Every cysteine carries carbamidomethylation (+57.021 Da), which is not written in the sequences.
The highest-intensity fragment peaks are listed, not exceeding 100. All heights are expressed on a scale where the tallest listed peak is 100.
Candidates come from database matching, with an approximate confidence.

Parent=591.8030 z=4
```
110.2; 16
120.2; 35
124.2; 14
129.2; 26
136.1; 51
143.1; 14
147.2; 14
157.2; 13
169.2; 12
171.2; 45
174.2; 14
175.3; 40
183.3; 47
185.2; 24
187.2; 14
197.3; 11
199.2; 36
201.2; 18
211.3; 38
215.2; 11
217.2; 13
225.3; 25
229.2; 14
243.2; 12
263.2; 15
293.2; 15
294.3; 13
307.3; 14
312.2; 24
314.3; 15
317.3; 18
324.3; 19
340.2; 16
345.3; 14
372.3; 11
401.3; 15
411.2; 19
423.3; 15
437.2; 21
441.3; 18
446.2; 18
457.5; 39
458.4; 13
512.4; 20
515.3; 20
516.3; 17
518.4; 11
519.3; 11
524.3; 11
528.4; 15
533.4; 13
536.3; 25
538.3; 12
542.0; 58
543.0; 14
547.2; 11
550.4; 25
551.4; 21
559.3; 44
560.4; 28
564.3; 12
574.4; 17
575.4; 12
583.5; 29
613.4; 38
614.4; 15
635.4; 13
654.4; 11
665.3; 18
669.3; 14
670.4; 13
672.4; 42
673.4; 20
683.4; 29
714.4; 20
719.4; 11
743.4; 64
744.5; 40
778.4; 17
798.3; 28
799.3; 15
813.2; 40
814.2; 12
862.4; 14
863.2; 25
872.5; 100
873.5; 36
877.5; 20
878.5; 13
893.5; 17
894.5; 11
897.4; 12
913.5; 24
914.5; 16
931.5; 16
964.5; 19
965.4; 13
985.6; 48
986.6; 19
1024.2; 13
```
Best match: IGM(+15.99)PLLVHGEVTHADIDIFDR (confidence 99%)
Modified residues: oxidation on M3
Chemical formula: C105H166N28O32S
Intensity explained: 20%
Backbone bonds with an ion: 12 of 20
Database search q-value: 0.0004
Source protein: Dihydroorotase (pyrC, Q8X8N8)
Location: 133-153
Taxon: Escherichia coli
Precursor neutral mass: 2363.183 Da
Assignments: 175.3 is y1, 437.2 is y3, 550.4 is y4, 665.3 is y5, 778.4 is y6, 893.5 is y7, 813.2 is y14(2+), 862.4 is y15(2+), 1024.2 is y18(2+), 171.2 is b2, 528.4 is b5, 877.5 is b8, 143.1 is a2, 613.4 is y16(3+) or a6, 964.5 is y8 or b18(2+), 110.2 is imm(H), 120.2 is imm(F), 878.5 is b8 iso1, 894.5 is y7 iso1

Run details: Sample organism: Escherichia coli. Conditions of this sample: material: cell pellet; medium: Mueller-Hinton II broth; time: overnight culture. Proteolytic enzyme: trypsin. Acquisition: HCD on Orbitrap Fusion Lumos. Fragment m/z values are accurate only to about 0.5.